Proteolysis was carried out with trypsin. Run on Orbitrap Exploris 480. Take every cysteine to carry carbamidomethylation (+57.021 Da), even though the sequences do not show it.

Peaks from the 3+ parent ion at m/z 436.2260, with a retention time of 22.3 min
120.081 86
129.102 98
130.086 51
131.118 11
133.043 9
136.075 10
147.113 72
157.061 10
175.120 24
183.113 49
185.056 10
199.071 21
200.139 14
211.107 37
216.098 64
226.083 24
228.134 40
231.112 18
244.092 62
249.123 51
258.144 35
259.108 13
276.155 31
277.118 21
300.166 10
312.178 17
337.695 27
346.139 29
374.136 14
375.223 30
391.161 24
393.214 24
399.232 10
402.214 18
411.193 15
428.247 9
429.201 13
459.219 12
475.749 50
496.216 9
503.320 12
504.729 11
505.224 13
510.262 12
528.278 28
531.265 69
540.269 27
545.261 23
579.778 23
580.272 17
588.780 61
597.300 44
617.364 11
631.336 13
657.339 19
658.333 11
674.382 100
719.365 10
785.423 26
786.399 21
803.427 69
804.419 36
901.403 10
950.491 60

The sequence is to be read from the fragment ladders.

The neutral mass of the precursor (m/z 436.2260, 3+) is 1305.656 Da.

y ladder, starting at 19.018 for water plus a proton, read from the C-terminus:
y1 147.113: +128.095 = K
y2 276.155: +129.042 = E
y3 375.223: +99.068 = V
y4 503.320: +128.097 = K
y5 617.364: +114.044 = N
y6 674.382: +57.018 = G
y7 803.427: +129.045 = E
y8 950.491: +147.064 = F
Subtract the last y ion from the whole peptide (MH+): 356.17 = residues not identified by this step

What the steps support is [gap 356.17]FEGNKVEK; they leave the rest open.

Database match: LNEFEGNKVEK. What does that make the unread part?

Gap 356.17 -> LNE (356.170)
Peptide mass: 1305.656 Da (calculated).

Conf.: very strong
Identified fragments:
674.38: y6
129.10: y1-H2O
120.08: Imm-F
147.11: y1
803.43: y7
531.27: y9-H2O^2+
216.10: internal NE-CO
244.09: internal NE
588.78: y10-NH3^2+
950.49: y8
130.09: y1-NH3
249.12: internal EF-CO
475.75: y8^2+
597.30: y10^2+
228.13: b2
211.11: b2-NH3
258.14: y2-H2O
276.16: y2
375.22: y3
337.70: y6^2+
540.27: y9^2+
785.42: y7-H2O
226.08: internal NE-H2O
391.16: internal NEF
393.21: y7-H2O^2+
786.40: y7-NH3
277.12: internal EF
402.21: y7^2+
200.14: a2
259.11: internal EF-H2O
503.32: y4
617.36: y5
300.17: internal GNK
399.23: internal GNKV